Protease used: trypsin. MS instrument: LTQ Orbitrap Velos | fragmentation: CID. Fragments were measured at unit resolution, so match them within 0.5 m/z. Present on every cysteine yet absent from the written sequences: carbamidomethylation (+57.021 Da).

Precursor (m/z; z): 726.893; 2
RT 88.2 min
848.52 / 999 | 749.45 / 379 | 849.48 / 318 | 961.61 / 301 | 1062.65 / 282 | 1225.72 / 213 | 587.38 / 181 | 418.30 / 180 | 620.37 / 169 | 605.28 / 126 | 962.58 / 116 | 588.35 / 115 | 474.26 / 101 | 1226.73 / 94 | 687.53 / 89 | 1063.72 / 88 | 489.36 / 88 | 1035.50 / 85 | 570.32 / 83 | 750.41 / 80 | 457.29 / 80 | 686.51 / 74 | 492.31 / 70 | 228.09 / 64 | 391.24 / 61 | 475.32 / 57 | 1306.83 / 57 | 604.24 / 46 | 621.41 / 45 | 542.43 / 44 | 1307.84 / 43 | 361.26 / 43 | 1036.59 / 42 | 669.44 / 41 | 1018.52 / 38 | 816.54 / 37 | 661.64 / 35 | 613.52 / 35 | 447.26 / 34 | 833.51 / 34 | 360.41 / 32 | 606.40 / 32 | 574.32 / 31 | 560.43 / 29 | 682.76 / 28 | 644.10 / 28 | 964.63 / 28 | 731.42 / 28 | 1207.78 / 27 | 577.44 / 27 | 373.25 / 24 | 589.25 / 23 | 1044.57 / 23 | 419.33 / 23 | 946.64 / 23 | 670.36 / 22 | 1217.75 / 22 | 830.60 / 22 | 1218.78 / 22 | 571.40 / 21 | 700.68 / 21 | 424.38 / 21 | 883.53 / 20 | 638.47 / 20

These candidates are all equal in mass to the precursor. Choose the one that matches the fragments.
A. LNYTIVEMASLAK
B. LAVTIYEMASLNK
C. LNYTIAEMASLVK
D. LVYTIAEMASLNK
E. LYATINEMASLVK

A, i.e. LNYTIVEMASLAK.

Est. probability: 99%
Identified fragments: 418.30: y4, 489.36: y5, 620.37: y6, 749.45: y7, 848.52: y8, 961.61: y9, 1062.65: y10, 1225.72: y11, 613.52: y11^2+, 228.09: b2, 391.24: b3, 492.31: b4, 605.28: b5, 833.51: b7, 964.63: b8, 1035.50: b9, 1306.83: b12, 731.42: y7-H2O, 1044.57: y10-H2O, 373.25: b3-H2O, 474.26: b4-H2O, 587.38: b5-H2O, 686.51: b6-H2O, 687.53: b6-NH3, 816.54: b7-NH3, 946.64: b8-H2O, 1018.52: b9-NH3, 1217.75: b11-H2O, 577.44: a5, 419.33: y4 13C, 606.40: b5 13C, 621.41: y6 13C, 750.41: y7 13C, 849.48: y8 13C, 962.58: y9 13C, 1036.59: b9 13C, 1063.72: y10 13C, 1226.73: y11 13C, 1307.84: b12 13C